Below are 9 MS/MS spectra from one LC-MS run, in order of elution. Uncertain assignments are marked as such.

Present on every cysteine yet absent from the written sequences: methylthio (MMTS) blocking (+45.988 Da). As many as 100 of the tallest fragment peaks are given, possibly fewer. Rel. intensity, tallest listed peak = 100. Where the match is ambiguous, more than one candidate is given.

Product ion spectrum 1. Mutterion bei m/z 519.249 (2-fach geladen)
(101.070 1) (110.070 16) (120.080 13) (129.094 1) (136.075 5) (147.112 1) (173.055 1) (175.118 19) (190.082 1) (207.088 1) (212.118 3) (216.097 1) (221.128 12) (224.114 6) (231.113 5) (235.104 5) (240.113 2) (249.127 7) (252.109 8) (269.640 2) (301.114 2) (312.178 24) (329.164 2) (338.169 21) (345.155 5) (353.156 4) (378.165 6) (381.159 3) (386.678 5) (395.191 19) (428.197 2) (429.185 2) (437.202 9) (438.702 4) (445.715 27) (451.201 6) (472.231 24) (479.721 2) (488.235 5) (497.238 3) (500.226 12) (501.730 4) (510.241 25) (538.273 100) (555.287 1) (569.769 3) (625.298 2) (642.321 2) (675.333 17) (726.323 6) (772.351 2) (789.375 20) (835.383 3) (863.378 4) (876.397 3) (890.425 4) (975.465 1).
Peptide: FTNHPEHR [0.99]
Mods: none; Bonds covered: 6 of 7
Fragment assignments: 538.273 -> y4 | 445.715 -> y7++ | 510.241 -> precursor-H2O++ | 472.231 -> a4 | 312.178 -> y2 | 338.169 -> y5++ | 789.375 -> y6 | 395.191 -> y6++ | 175.118 -> y1 | 675.333 -> y5 | 110.070 -> Imm-H | 120.080 -> Imm-F | 500.226 -> b4 | 221.128 -> a2 | 437.202 -> y7-NH3++ | 252.109 -> int. NH | 224.114 -> int. NH-CO | 726.323 -> b6 | 386.678 -> y6-NH3++ | 231.113 -> b2-H2O | 345.155 -> b3-H2O | 890.425 -> y7 | 353.156 -> int. TNH | 863.378 -> b7 | 835.383 -> a7 | 772.351 -> y6-NH3 | 329.164 -> y5-H2O++ | 269.640 -> y4++ | 216.097 -> int. TN

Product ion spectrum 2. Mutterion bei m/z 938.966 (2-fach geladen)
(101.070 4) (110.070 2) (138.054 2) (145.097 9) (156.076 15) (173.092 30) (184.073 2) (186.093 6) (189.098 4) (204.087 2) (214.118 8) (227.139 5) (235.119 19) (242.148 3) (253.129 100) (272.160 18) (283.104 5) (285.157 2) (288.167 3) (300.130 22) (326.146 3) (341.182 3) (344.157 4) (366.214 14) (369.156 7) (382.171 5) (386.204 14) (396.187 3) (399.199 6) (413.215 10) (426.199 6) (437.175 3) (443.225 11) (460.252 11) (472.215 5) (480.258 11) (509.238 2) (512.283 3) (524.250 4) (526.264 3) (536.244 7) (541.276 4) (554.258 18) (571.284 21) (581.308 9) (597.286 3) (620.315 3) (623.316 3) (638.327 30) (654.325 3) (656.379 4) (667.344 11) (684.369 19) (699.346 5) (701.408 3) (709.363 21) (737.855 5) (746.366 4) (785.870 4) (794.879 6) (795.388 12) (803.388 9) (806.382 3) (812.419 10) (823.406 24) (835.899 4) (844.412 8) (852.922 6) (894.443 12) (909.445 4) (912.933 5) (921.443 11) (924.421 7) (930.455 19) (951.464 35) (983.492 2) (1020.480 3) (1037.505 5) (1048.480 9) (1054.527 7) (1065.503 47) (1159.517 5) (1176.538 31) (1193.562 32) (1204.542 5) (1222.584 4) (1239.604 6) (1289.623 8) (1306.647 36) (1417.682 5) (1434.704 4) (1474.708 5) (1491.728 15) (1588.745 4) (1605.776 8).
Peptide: TAVNGQLQNGANAGTNLPH [0.99]
Mods: none; Bonds covered: 17 of 18
Fragment assignments: 253.129 -> y2 | 1065.503 -> y11 | 1306.647 -> y13 | 951.464 -> y10 | 1193.562 -> y12 | 1176.538 -> y12-NH3 | 173.092 -> b2 | 638.327 -> y6 | 823.406 -> y8 | 300.130 -> int. NGQ | 709.363 -> y7 | 571.284 -> b6 | 235.119 -> y2-H2O | 930.455 -> precursor-NH3++ | 684.369 -> b7 | 554.258 -> b6-NH3 | 272.160 -> b3 | 156.076 -> y1 | 1491.728 -> y15 | 386.204 -> b4 | 366.214 -> y3 | 894.443 -> y9 | 667.344 -> b7-NH3 | 480.258 -> y4 | 443.225 -> b5 | 812.419 -> b8 | 413.215 -> int. NGQL | 803.388 -> y16++ | 581.308 -> y5 | 1048.480 -> y11-NH3 | 145.097 -> a2 | 214.118 -> int. VN | 844.412 -> y17-NH3++ | 1605.776 -> y16 | 1289.623 -> y13-NH3 | 1054.527 -> b11 | 852.922 -> y17++ | 426.199 -> b5-NH3 | 794.879 -> y16-NH3++ | 399.199 -> int. VNGQ | 1239.604 -> b13 | 1037.505 -> b11-NH3 | 1417.682 -> y14-NH3 | 1474.708 -> y15-NH3 | 737.855 -> y15-NH3++ | 1434.704 -> y14 | 909.445 -> b9-NH3 | 524.250 -> y11-H2O++ | 1222.584 -> b13-NH3 | 1588.745 -> y16-NH3 | 101.070 -> Imm-Q | 746.366 -> y15++ | 344.157 -> int. NAGT | 597.286 -> y12++ | 242.148 -> int. QL | 806.382 -> y8-NH3 | 620.315 -> y6-H2O | 983.492 -> b10 | 110.070 -> Imm-H | 285.157 -> int. AVN

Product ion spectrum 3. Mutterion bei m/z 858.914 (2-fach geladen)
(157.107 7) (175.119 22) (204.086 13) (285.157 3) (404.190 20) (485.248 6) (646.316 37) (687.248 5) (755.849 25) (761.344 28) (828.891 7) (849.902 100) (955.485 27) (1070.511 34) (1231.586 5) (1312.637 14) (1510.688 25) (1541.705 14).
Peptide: RQAEEIIDDIEGGDR isolated at M+1 [0.90]
Mods: none; Bonds covered: 5 of 14; Protein's organism: Heligmosomoides polygyrus
Fragment assignments: 849.902 -> precursor-NH3++ | 646.316 -> y6 | 1070.511 -> b9 | 761.344 -> y7 | 955.485 -> b8 | 175.119 -> y1 | 404.190 -> y4 | 1541.705 -> b14 | 1312.637 -> b11 | 157.107 -> y1-H2O | 485.248 -> b4 | 1231.586 -> y11

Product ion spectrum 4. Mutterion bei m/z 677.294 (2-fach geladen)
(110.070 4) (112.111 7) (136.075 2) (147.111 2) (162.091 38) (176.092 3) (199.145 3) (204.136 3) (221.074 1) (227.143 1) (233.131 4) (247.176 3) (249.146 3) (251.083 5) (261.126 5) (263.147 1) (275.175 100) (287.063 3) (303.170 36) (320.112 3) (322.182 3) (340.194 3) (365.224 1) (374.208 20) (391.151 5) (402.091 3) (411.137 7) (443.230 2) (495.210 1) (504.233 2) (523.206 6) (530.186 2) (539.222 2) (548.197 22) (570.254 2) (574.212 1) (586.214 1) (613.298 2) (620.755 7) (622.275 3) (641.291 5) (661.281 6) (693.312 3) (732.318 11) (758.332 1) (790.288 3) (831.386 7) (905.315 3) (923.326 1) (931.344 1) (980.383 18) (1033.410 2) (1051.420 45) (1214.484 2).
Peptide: [Delta:H(2)C(2)]-IYACVAIHCDK [0.80]; none of these [0.20]
Fragment assignments: 275.175 -> a2 | 1051.420 -> y9 | 303.170 -> b2 | 548.197 -> y4 | 374.208 -> b3 | 980.383 -> y8 | 732.318 -> y6 | 831.386 -> y7 | 112.111 -> a1 | 411.137 -> y3 | 661.281 -> y5 | 523.206 -> b4 | 110.070 -> Imm-H | 622.275 -> b5 | 287.063 -> int. HC | 320.112 -> int. ACV | 693.312 -> b6 | 402.091 -> int. HCD | 530.186 -> y4-H2O | 136.075 -> Imm-Y | 1214.484 -> y10 | 147.111 -> y1 | 1033.410 -> y9-H2O | 495.210 -> a4

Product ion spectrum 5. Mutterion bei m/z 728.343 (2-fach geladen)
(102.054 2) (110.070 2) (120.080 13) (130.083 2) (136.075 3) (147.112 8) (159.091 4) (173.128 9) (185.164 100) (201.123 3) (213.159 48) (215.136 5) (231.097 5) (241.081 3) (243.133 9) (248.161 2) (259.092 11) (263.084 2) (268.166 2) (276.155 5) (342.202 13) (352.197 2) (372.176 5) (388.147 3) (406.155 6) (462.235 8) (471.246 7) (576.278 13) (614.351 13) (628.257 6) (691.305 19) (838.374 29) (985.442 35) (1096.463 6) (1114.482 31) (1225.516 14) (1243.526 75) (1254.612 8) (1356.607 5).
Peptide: VIEEFFN[Deamidated]NWEK [0.95]
Mods: deamidation on N7; Bonds covered: 10 of 10
Fragment assignments: 185.164 -> a2 | 1243.526 -> y9 | 213.159 -> b2 | 985.442 -> y7 | 1114.482 -> y8 | 838.374 -> y6 | 691.305 -> y5 | 1225.516 -> y9-H2O | 576.278 -> y4 | 342.202 -> b3 | 120.080 -> Imm-F | 259.092 -> int. EE | 243.133 -> int. IE | 462.235 -> y3 | 147.112 -> y1 | 471.246 -> b4 | 1096.463 -> y8-H2O | 1356.607 -> y10 | 372.176 -> int. IEE | 276.155 -> y2 | 231.097 -> int. EE-CO | 159.091 -> Imm-W | 241.081 -> int. EE-H2O | 102.054 -> Imm-E

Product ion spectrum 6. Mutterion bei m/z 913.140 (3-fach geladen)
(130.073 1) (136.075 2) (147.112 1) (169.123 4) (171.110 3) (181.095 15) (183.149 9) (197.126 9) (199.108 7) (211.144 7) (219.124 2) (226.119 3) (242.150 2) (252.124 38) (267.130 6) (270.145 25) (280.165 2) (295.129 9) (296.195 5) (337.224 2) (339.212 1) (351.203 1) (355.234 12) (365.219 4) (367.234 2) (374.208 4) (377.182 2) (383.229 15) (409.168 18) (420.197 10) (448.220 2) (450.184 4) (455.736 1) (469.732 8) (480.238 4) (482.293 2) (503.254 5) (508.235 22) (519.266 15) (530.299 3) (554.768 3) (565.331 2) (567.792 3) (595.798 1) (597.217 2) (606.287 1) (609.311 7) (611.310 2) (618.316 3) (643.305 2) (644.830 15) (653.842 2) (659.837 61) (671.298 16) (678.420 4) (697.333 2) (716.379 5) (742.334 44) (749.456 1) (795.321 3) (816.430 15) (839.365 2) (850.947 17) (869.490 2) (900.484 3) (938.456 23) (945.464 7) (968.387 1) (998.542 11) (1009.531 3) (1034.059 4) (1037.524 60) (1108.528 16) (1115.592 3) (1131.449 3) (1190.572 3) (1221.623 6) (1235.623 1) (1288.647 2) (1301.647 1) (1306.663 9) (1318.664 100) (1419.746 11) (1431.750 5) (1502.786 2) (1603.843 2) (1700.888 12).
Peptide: [Delta:H(2)C(2)]-MHNVYAPVVPTAIPIYEPLRPGCK [0.70]; none of these [0.30]
Fragment assignments: 1318.664 -> y11 | 659.837 -> y11++ | 1037.524 -> b9 | 742.334 -> b6 | 270.145 -> int. PTA | 938.456 -> b8 | 508.235 -> b4 | 409.168 -> b3 | 850.947 -> y15++ | 671.298 -> b5 | 1108.528 -> y9 | 383.229 -> int. PTAI | 816.430 -> y7 | 519.266 -> b9++ | 644.830 -> b12-H2O++ | 1700.888 -> y15 | 1419.746 -> b13 | 998.542 -> y18++ | 420.197 -> b7++ | 1306.663 -> b12 | 183.149 -> int. IP-CO | 469.732 -> b8++ | 211.144 -> int. IP | 945.464 -> y8 | 199.108 -> int. PT | 609.311 -> b11-H2O++ | 1221.623 -> y10 | 267.130 -> a2 | 716.379 -> y12++ | 1431.750 -> y12 | 296.195 -> int. PVV | 503.254 -> int. PIYE | 1034.059 -> y19++ | 374.208 -> int. PIY | 450.184 -> y4 | 480.238 -> a4 | 1115.592 -> y20++ | 554.768 -> y9++ | 618.316 -> b11++ | 1009.531 -> a9 | 567.792 -> b10++ | 900.484 -> y16++ | 643.305 -> a5 | 565.331 -> int. PVVPTA | 448.220 -> int. NVYA | 1288.647 -> b12-H2O | 367.234 -> int. APVV | 611.310 -> y10++ | 1502.786 -> y13 | 377.182 -> int. NVY | 1603.843 -> y14 | 136.075 -> Imm-Y | 1235.623 -> b11 | 1301.647 -> y11-NH3 | 606.287 -> y5 | 147.112 -> y1

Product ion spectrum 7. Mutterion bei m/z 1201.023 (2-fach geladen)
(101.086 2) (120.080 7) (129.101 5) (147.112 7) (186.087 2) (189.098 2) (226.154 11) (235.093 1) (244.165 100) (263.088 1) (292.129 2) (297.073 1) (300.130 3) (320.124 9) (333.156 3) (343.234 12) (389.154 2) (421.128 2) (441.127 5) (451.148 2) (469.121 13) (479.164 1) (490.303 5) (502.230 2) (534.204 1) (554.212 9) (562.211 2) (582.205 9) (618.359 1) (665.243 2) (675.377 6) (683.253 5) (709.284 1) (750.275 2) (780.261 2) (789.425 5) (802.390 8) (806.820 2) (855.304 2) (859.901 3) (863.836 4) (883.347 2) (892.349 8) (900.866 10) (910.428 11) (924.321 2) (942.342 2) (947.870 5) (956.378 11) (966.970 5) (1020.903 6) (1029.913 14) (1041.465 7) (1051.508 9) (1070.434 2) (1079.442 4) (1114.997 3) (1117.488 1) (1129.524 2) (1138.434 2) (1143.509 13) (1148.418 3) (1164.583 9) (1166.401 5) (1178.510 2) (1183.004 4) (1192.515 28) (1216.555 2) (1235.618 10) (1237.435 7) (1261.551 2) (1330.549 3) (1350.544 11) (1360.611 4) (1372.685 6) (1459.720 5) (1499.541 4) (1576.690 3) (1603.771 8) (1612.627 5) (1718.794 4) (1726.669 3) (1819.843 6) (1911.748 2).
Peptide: N[Deamidated]GFCITDGSSHALCLNGQFVPK [0.99]
Mods: deamidation on N1; Bonds covered: 21 of 21; Protein's organism: Heligmosomoides polygyrus
Fragment assignments: 244.165 -> y2 | 1192.515 -> precursor-NH3++ | 1029.913 -> b19++ | 469.121 -> b4 | 1143.509 -> y21++ | 343.234 -> y3 | 956.378 -> b18++ | 226.154 -> y2-H2O | 1350.544 -> b13 | 910.428 -> y17++ | 1235.618 -> y11 | 320.124 -> b3 | 1051.508 -> y9 | 1164.583 -> y10 | 554.212 -> a5 | 582.205 -> b5 | 802.390 -> y15++ | 892.349 -> b17++ | 1603.771 -> y15 | 120.080 -> Imm-F | 1041.465 -> y19++ | 147.112 -> y1 | 1372.685 -> y12 | 1819.843 -> y17 | 675.377 -> y6 | 1020.903 -> b19-H2O++ | 789.425 -> y7 | 490.303 -> y4 | 947.870 -> b18-NH3++ | 441.127 -> a4 | 1459.720 -> y13 | 129.101 -> y1-H2O | 966.970 -> y18++ | 683.253 -> b6 | 1612.627 -> b15 | 1499.541 -> b14 | 1718.794 -> y16 | 1079.442 -> b20++ | 863.836 -> b16++ | 1114.997 -> y20++ | 1726.669 -> b16 | 300.130 -> int. NGQ | 859.901 -> y16++ | 1148.418 -> b11-H2O | 333.156 -> int. GQF | 665.243 -> b6-H2O | 806.820 -> b15++ | 750.275 -> b14++ | 942.342 -> b9 | 1911.748 -> b18 | 855.304 -> b8 | 1070.434 -> b20-H2O++ | 292.129 -> a3 | 186.087 -> int. GQ | 883.347 -> b17-H2O++ | 924.321 -> b9-H2O | 780.261 -> b7-H2O | 263.088 -> int. CI | 235.093 -> int. CI-CO | 618.359 -> y5 | 479.164 -> int. CITD | 297.073 -> int. FC

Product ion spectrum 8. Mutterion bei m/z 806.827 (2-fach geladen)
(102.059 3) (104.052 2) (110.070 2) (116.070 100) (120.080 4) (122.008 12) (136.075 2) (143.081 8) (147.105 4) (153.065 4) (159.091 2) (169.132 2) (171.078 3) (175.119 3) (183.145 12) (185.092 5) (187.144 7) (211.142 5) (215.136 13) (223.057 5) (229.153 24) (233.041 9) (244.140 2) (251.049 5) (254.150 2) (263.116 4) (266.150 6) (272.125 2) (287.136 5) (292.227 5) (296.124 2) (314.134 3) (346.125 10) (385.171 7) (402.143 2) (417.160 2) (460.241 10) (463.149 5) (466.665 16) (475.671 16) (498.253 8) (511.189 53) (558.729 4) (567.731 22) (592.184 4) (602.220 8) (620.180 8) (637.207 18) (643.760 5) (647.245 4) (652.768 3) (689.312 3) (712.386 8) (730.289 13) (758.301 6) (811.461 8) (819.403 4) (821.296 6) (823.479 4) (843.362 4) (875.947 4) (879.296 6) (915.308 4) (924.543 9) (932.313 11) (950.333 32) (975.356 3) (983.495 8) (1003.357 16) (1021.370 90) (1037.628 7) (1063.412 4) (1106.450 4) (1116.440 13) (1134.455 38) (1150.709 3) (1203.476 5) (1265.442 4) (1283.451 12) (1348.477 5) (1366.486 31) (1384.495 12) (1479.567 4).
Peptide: AAGSSCNPSEALCTLP [0.99]
Mods: only the fixed ones; Bonds covered: 10 of 15; Protein's organism: Heligmosomoides polygyrus
Fragment assignments: 116.070 -> y1 | 1021.370 -> b11 | 1134.455 -> b12 | 950.333 -> b10 | 1366.486 -> b14-H2O | 229.153 -> y2 | 637.207 -> b7 | 1003.357 -> b11-H2O | 1116.440 -> b12-H2O | 1283.451 -> b13 | 1384.495 -> b14 | 932.313 -> b10-H2O | 498.253 -> int. PSEAL | 143.081 -> b2 | 620.180 -> b7-NH3 | 385.171 -> int. PSEA | 821.296 -> b9 | 287.136 -> b4 | 211.142 -> y2-H2O | 185.092 -> int. PS | 1265.442 -> b13-H2O | 1479.567 -> b15-H2O | 314.134 -> int. PSE | 296.124 -> int. PSE-H2O

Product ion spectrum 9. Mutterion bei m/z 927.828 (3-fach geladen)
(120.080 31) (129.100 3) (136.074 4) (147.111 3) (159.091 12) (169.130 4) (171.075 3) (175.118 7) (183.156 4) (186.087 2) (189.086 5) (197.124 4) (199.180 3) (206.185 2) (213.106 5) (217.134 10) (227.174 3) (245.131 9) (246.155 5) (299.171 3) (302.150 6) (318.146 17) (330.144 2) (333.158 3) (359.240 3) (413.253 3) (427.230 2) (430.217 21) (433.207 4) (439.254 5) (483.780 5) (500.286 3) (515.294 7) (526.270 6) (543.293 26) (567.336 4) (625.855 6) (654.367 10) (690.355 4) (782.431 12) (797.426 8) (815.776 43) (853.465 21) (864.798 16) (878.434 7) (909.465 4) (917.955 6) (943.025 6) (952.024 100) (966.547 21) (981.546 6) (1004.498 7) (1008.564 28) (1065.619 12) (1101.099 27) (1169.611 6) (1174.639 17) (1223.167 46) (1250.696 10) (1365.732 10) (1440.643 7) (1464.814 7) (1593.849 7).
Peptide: STFPFGQLPVLEVDGQVLAQSHAIAR isolated at M+1 [0.99]
Mods: none; Bonds covered: 19 of 25; Protein's organism: Heligmosomoides polygyrus
Fragment assignments: 952.024 -> y18++ | 1223.167 -> y23++ | 815.776 -> y23+++ | 120.080 -> Imm-F | 1008.564 -> y19++ | 1101.099 -> y21++ | 543.293 -> int. PFGQL | 966.547 -> y9 | 853.465 -> y8 | 1174.639 -> y22++ | 318.146 -> b3-H2O | 864.798 -> y24+++ | 1065.619 -> y10 | 782.431 -> y7 | 1365.732 -> y13 | 654.367 -> y6 | 1250.696 -> y12 | 797.426 -> y15++ | 878.434 -> b8 | 1464.814 -> y14 | 1593.849 -> y15 | 175.118 -> y1 | 943.025 -> y18-H2O++ | 302.150 -> int. PFG | 625.855 -> y12++ | 189.086 -> b2 | 246.155 -> y2 | 439.254 -> int. PVLE | 483.780 -> y9++ | 433.207 -> b4 | 567.336 -> y5 | 359.240 -> y3 | 413.253 -> y4-NH3 | 299.171 -> int. GQL | 333.158 -> int. FGQ | 171.075 -> b2-H2O | 427.230 -> y8++ | 186.087 -> int. GQ

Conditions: Source organism: Heligmosomoides polygyrus bakeri. The study compares the excretory-secretory proteins of Heligmosomoides polygyrus bakeri fourth-stage larvae, males and females, that developed in mice with dextran sulphate sodium-induced colitis or in untreated control mice. Larvae were collected six days after infection, cultured by sex, and their secreted proteins identified by LC-MS/MS. The sample: material: excretory-secretory products; time: L4 stage (6 days post infection). Peptides were generated by digestion with trypsin. MS used: LTQ Orbitrap Elite.